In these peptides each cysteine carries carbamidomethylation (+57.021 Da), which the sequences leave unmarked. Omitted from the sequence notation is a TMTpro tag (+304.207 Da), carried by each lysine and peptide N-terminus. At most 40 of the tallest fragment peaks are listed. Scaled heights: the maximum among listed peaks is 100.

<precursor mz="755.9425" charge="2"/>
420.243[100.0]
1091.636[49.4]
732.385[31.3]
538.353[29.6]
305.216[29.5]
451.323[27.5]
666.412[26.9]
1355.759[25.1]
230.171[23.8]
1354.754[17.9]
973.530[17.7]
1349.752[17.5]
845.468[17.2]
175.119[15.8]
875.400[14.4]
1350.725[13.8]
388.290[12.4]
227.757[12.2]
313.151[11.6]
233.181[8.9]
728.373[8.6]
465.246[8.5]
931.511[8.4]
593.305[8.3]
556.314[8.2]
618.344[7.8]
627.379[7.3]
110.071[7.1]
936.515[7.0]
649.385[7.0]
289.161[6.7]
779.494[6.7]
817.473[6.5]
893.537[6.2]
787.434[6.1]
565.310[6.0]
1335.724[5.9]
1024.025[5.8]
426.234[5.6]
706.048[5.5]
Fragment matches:
y1: 451.323
y2: 538.353
y3: 666.412
y4: 779.494
y5: 893.537
y7: 1091.636
b1: 420.243
b3: 618.344
b4: 732.385
b5: 845.468
b6: 973.530
y3-NH3: 649.385
a5: 817.473
int. PTN: 313.151
int. PTNI: 426.234
whole tag: 305.216
Peptide candidates:
1) DPTNIQSK (99%)
Chemical formula: C53[13C]14H113N13[15N]4O21 | Intensity explained: 59% | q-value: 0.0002 | Organism: Homo sapiens | Neutral mass: 1509.870 Da | Residues whose order the peaks leave open: P2-T3

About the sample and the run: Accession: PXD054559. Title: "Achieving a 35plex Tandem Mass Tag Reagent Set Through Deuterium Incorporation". The sample comes from Homo sapiens. Recorded for this sample: material: cells. Peptides were generated by digestion with trypsin. Fragmentation type: HCD.